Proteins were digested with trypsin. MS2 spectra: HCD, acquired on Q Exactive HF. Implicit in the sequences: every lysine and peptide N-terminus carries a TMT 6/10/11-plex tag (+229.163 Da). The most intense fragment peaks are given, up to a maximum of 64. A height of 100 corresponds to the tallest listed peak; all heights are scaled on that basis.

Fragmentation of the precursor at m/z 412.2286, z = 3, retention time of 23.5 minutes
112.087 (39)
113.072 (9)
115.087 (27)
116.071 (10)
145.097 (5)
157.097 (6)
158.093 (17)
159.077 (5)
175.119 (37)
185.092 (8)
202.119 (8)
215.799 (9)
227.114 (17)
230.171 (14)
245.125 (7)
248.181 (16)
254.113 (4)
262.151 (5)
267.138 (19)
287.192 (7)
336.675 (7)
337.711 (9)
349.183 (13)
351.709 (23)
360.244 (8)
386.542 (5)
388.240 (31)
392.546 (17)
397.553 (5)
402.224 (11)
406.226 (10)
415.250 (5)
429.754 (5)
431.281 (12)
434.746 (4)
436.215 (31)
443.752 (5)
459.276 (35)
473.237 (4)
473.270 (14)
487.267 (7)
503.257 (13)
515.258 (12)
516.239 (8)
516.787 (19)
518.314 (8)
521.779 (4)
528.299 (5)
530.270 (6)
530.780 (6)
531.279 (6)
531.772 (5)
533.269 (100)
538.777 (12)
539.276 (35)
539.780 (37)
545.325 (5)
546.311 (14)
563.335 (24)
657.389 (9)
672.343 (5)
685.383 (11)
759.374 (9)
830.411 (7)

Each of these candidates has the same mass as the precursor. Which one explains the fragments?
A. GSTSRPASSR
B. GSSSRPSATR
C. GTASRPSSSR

GTASRPSSSR, choice C.

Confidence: 99%
Matched peaks: 112.087 (imm(R-NH3)), 157.097 (internal PS-CO), 158.093 (y1-NH3), 159.077 (internal AS), 175.119 (y1), 185.092 (internal PS), 230.171 (cleaved tag), 245.125 (y2-NH3), 262.151 (y2), 267.138 (y5²⁺), 287.192 (b1), 336.675 (y6-NH3²⁺), 349.183 (y3), 351.709 (b5²⁺), 360.244 (a2), 388.240 (b2), 406.226 (p-H2O³⁺), 431.281 (a3), 434.746 (b7-H2O²⁺), 436.215 (y4), 443.752 (b7²⁺), 459.276 (b3), 487.267 (b8²⁺), 515.258 (y5-H2O), 516.239 (y5-NH3), 518.314 (a4), 521.779 (b9-H2O²⁺), 528.299 (b4-H2O), 530.780 (b9²⁺), 531.279 (b9²⁺+i), 533.269 (y5), 546.311 (b4), 672.343 (y6-NH3), 685.383 (b5-NH3), 759.374 (y7-NH3), 830.411 (y8-NH3)